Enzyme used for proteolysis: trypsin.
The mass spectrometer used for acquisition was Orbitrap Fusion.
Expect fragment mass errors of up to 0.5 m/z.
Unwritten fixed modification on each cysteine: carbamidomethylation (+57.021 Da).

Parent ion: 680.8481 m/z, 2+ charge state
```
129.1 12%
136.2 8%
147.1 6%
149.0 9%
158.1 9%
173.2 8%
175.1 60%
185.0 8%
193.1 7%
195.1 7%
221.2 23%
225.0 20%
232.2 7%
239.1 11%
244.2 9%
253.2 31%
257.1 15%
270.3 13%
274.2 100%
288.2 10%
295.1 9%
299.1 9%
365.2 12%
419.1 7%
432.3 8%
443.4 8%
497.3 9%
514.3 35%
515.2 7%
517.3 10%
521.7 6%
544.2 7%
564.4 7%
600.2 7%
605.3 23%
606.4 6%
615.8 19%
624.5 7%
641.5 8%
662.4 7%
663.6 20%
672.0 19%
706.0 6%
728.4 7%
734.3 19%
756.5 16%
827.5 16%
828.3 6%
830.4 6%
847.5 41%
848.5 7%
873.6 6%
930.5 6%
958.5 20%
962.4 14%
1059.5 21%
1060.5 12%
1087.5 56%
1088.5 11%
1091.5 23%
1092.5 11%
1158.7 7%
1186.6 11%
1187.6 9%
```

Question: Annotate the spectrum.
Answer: [(175.1, "y1"), (274.2, "y2"), (605.3, "y5"), (734.3, "y6"), (847.5, "y7"), (962.4, "y8"), (1091.5, "y9"), (624.5, "y10²⁺"), (270.3, "b2"), (514.3, "b4"), (756.5, "b6"), (827.5, "b7"), (958.5, "b8"), (1087.5, "b9"), (544.2, "b9²⁺"), (1186.6, "b10"), (158.1, "y1-NH3"), (257.1, "y2-NH3"), (517.3, "y4-NH3"), (830.4, "y7-NH3"), (253.2, "b2-NH3"), (497.3, "b4-NH3"), (728.4, "a6"), (930.5, "a8"), (1059.5, "a9"), (1158.7, "a10"), (672.0, "parent-H2O²⁺"), (515.2, "b4+i"), (606.4, "y5+i"), (848.5, "y7+i"), (1088.5, "b9+i"), (1092.5, "y9+i"), (1187.6, "b10+i")]

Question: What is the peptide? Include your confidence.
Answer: LREDIEAMEVR - 99%

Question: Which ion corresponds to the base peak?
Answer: Identity of m/z 274.2: y2 - the last 2 residues (VR), charge 1+.

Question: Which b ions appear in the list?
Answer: b2, b4, b6, b7, b8, b9 and b10.

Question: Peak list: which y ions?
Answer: y1, y2, y5, y6, y7, y8, y9 and y10.

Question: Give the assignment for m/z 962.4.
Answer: At m/z 962.4 the ion is y8, which denotes the last 8 residues (DIEAMEVR), charge 1+.